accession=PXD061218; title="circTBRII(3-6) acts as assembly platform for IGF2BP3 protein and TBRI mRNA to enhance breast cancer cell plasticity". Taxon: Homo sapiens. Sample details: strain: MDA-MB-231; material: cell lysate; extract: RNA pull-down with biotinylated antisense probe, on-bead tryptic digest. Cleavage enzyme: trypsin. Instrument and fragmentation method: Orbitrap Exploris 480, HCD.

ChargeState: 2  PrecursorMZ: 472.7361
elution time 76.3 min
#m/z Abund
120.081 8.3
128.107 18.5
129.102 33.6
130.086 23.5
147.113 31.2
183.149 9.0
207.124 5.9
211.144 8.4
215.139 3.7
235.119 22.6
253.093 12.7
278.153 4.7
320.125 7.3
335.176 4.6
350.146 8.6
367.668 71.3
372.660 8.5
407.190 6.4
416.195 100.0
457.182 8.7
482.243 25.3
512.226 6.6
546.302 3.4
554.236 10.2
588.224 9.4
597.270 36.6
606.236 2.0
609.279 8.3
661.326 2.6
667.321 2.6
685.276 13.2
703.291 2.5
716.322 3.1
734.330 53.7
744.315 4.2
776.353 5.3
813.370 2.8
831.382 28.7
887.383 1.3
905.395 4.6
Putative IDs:
1. IPHDFGMK (99%)
Mods: none; Chemical formula: C43H65N11O11S; Calculated monoisotopic mass: 943.4586 Da; Matched intensity: 87%; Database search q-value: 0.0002; From protein: Poly [ADP-ribose] polymerase 1 (PARP1, P09874); Position in protein: 740-747; Taxon: Homo sapiens; Cleavage: one end was not made by the enzyme
What each peak is: 120.081 is F immonium, 129.102 is y1-H2O, 130.086 is y1-NH3, 147.113 is y1, 183.149 is a2, 207.124 is internal PH-CO, 211.144 is b2, 235.119 is internal PH, 253.093 is internal HD, 278.153 is y2, 320.125 is internal DFG, 335.176 is y3, 350.146 is internal PHD, 367.668 is y6^2, 407.190 is y7-H2O^2, 416.195 is y7^2, 457.182 is internal HDFG, 482.243 is y4, 554.236 is internal PHDFG, 597.270 is y5, 667.321 is b6, 685.276 is internal PHDFGM, 716.322 is y6-H2O, 734.330 is y6, 813.370 is y7-H2O, 831.382 is y7